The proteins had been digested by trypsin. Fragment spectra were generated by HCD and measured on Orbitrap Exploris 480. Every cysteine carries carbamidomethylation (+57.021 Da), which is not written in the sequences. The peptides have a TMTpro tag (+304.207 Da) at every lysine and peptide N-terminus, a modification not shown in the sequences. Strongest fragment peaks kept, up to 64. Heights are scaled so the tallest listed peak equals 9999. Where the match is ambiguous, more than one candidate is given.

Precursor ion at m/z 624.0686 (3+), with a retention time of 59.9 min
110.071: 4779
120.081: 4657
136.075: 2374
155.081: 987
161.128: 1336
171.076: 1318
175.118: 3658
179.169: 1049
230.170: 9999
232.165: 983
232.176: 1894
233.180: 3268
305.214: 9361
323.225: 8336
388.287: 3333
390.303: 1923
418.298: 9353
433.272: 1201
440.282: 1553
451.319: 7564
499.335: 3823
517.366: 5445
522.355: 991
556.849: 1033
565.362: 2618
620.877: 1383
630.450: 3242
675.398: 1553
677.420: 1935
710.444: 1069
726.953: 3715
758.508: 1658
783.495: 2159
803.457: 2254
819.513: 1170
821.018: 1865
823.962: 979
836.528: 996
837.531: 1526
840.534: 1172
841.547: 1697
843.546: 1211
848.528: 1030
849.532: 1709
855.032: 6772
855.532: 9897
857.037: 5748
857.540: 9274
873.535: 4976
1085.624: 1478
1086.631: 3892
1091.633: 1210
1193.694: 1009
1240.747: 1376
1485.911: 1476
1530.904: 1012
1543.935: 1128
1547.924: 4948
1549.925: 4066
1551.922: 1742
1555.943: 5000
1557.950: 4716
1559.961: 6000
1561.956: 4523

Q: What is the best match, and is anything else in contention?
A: LVIQDKNK
Confidence: almost certain, 99%

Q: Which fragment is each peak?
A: {"y1": 451.319, "y2": 565.362, "y3++": 499.335, "y4++": 556.849, "y5": 1240.747, "y5++": 620.877, "y6++": 677.420, "y7++": 726.953, "b1": 418.298, "b2": 517.366, "b3": 630.450, "b4": 758.508, "b5": 873.535, "b7++": 710.444, "b5-H2O": 855.532, "a1": 390.303, "intact tag": 305.214}

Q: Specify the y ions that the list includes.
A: y1, y2, y3, y4, y5, y6 and y7.

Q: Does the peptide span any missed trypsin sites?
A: Total missed: 1 (after K6).

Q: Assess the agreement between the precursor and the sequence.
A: With a calculated m/z of 624.0696, the error comes to -1.6 ppm.

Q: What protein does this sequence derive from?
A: Large ribosomal subunit protein uL18 (RPL5, P46777), residues 36 to 43.